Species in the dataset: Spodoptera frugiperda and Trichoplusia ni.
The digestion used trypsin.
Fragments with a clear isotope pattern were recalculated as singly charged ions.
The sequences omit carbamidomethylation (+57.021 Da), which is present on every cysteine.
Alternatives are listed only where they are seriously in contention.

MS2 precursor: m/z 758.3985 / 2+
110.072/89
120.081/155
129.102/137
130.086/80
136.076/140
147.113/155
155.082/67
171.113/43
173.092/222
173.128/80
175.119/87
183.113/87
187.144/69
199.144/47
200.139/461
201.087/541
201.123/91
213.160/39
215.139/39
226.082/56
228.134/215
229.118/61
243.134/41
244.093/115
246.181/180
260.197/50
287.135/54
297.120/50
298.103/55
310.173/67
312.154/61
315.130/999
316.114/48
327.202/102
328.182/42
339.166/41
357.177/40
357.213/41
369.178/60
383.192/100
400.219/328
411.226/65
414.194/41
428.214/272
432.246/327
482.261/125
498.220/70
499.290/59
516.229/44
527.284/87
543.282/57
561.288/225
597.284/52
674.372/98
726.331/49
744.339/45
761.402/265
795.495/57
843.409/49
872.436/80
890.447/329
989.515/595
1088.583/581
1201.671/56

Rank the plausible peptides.
#1 AENIVVESIEGEVK 99%

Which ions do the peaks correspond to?
129.102 y1-H2O
130.086 y1-NH3
147.113 y1
173.092 a2
173.128 internal SI-CO
183.113 internal SI-H2O
199.144 internal VV
200.139 internal NI-CO
201.087 b2
201.123 internal SI
213.160 internal IV
215.139 internal IE-CO
226.082 internal EN-H2O
228.134 internal NI
229.118 internal VE
243.134 internal IE
244.093 internal EN
246.181 y2
287.135 a3
297.120 b3-H2O
298.103 b3-NH3
315.130 b3
316.114 internal EGE
327.202 internal NIV
339.166 internal ENI-H2O
357.177 internal ENI
357.213 y3-H2O
400.219 a4
428.214 b4
432.246 y4
499.290 a5
527.284 b5
543.282 y5-H2O
561.288 y5
674.372 y6
761.402 y7
872.436 y8-H2O
890.447 y8
989.515 y9
1088.583 y10
1201.671 y11

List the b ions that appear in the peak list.
b2, b3, b4 and b5.

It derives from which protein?
SFRICE_015948 (LOC118269642, A0A2H1WAH8, Spodoptera frugiperda), residues 157 to 170.